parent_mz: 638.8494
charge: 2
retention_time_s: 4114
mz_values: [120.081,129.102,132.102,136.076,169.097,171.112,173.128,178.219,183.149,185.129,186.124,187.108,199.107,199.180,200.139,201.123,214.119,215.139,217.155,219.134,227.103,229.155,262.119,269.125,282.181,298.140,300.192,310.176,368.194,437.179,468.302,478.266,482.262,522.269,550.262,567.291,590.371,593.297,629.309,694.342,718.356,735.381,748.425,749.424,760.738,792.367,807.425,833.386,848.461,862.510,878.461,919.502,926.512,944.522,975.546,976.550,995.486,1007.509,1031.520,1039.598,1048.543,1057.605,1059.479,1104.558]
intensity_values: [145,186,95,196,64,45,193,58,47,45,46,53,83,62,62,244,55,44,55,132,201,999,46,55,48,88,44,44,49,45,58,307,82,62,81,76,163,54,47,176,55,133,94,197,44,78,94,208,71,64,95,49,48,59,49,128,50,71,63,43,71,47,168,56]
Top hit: IAGGPGNPALAEPL (very strong)
Mods: none
Chemical formula: C57H93N15O18
Calculated monoisotopic mass: 1275.6823 Da
Cleavages seen: 7 of 13
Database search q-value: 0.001
Protein match: Carbamoyl-phosphate synthase [ammonia], mitochondrial (CPS1, P31327)
Taxon: Homo sapiens
Precursor neutral mass: 1275.684 Da
Order not shown by the fragments: I1-A2, G3-N7, P8-A9
Labelled peaks: {"132.102": "y1", "185.129": "b2", "229.155": "y2", "269.125": "internal PGN", "282.181": "internal PAL", "298.140": "internal AEP", "482.262": "internal PALAE", "550.262": "b7-NH3", "567.291": "b7", "718.356": "b9-NH3", "735.381": "b9", "807.425": "y8-NH3", "848.461": "b10", "919.502": "b11", "1031.520": "b12-NH3", "1048.543": "b12"}

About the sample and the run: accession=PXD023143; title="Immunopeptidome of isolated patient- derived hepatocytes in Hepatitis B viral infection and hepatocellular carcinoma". Source organism: Homo sapiens. Conditions of this sample: extract: HLA-I bound peptides (immunoprecipitation). A protease was not used on the sample before the peptides were measured. Setup: Orbitrap Fusion Lumos, HCD.